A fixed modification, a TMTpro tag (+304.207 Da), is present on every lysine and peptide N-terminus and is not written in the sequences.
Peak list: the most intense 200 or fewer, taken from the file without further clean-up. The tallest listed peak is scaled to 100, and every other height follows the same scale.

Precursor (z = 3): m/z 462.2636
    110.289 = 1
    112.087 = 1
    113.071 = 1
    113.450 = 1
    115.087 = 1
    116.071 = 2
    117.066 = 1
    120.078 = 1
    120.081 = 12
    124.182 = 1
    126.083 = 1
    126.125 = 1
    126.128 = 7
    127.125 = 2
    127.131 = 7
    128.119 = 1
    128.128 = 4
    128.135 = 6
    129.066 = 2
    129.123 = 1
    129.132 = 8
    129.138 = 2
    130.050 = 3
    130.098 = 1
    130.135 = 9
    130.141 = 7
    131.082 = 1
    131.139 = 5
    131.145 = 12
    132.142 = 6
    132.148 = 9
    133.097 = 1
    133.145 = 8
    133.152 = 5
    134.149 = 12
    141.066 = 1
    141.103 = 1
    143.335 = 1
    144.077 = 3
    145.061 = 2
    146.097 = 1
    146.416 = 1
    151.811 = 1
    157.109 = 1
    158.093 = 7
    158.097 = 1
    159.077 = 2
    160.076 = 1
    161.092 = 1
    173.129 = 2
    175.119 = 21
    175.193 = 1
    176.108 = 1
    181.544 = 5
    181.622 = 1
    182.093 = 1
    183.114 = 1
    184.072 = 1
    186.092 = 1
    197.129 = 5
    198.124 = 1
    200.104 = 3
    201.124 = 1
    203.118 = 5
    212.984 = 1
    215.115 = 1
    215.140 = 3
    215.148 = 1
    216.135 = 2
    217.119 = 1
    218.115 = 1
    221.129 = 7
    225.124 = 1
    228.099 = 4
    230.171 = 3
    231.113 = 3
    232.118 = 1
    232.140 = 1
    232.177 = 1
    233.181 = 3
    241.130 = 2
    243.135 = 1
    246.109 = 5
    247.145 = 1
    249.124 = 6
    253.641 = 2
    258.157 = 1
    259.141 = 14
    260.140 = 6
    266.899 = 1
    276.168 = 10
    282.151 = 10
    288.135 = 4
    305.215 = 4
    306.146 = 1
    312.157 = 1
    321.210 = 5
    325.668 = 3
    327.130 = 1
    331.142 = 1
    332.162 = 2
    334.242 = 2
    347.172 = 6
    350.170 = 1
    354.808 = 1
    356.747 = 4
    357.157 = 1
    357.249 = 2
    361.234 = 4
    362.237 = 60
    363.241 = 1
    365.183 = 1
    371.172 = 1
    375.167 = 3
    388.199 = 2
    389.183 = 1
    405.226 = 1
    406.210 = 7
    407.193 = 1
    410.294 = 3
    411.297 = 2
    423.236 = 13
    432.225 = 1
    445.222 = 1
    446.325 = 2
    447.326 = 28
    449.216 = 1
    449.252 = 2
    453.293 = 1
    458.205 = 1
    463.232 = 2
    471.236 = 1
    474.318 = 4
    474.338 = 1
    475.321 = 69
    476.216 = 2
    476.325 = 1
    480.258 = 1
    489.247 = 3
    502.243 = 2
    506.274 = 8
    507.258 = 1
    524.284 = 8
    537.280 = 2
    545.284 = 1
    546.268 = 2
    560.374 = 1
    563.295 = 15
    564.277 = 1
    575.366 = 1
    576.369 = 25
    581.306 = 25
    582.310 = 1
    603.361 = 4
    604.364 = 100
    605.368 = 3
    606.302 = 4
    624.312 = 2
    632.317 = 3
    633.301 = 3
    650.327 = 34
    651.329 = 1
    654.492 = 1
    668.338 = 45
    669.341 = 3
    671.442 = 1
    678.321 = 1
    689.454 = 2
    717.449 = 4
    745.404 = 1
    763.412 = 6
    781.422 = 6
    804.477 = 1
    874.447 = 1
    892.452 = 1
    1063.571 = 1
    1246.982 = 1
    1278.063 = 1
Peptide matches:
  GLEISGTFTR - 99%
Chemical formula: C55[13C]7H102N14[15N]2O19; Cleavages seen: 9 of 9; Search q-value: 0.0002; Protein match: AP-1 complex subunit beta-1 (Ap1b1, O35643); Position in protein: 728-737; Species: Mus musculus
What each peak is: 112.087 = immonium R-NH3, 117.066 = internal-SG-CO, 120.081 = immonium F, 126.125 = tag reporter, 126.128 = tag reporter, 127.125 = tag reporter, 127.131 = tag reporter, 128.128 = tag reporter, 128.135 = tag reporter, 129.132 = tag reporter, 129.138 = tag reporter, 130.135 = tag reporter, 130.141 = tag reporter, 131.082 = internal-GT-CO, 131.139 = tag reporter, 131.145 = tag reporter, 132.142 = tag reporter, 132.148 = tag reporter, 133.145 = tag reporter, 133.152 = tag reporter, 134.149 = tag reporter, 141.066 = internal-GT-H2O, 145.061 = internal-SG, 157.109 = y1-H2O, 158.093 = y1-NH3, 159.077 = internal-GT, 173.129 = internal-IS-CO, 175.119 = y1, 183.114 = internal-IS-H2O, 201.124 = internal-IS, 203.118 = y3-H2O^2, 215.140 = internal-LE-CO, 221.129 = internal-TF-CO, 225.124 = internal-LE-H2O, 228.099 = internal-SGT-H2O, 231.113 = internal-TF-H2O, 232.118 = internal-TF-H2O isotope, 243.135 = internal-LE, 246.109 = internal-SGT, 249.124 = internal-TF, 253.641 = y4-H2O^2, 258.157 = y2-H2O, 259.141 = y2-NH3, 276.168 = y2, 282.151 = y5-H2O^2, 288.135 = internal-GTF-H2O, 305.215 = whole tag, 306.146 = internal-GTF, 325.668 = y6-H2O^2, 332.162 = internal-TFT-H2O, 334.242 = a1, 350.170 = internal-TFT, 362.237 = b1, 363.241 = b1 isotope, 405.226 = y3-H2O, 406.210 = y3-NH3, 407.193 = internal-GTFT, 423.236 = y3, 447.326 = a2, 475.321 = b2, 476.325 = b2 isotope, 506.274 = y4-H2O, 507.258 = y4-NH3, 524.284 = y4, 563.295 = y5-H2O, 564.277 = y5-NH3, 576.369 = a3, 581.306 = y5, 582.310 = y5 isotope, 604.364 = b3, 605.368 = b3 isotope, 650.327 = y6-H2O, 651.329 = y6-H2O isotope, 668.338 = y6, 669.341 = y6 isotope, 689.454 = a4, 717.449 = b4, 763.412 = y7-H2O, 781.422 = y7, 804.477 = b5, 892.452 = y8-H2O

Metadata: Sample from Mus musculus. Experimental condition: strain: Ts65Dn x B6C3F1 offspring; material: cerebral cortex synaptic fraction; extract: Triton-insoluble synaptic fraction. Proteolytic enzyme: trypsin. The data come from Orbitrap Fusion.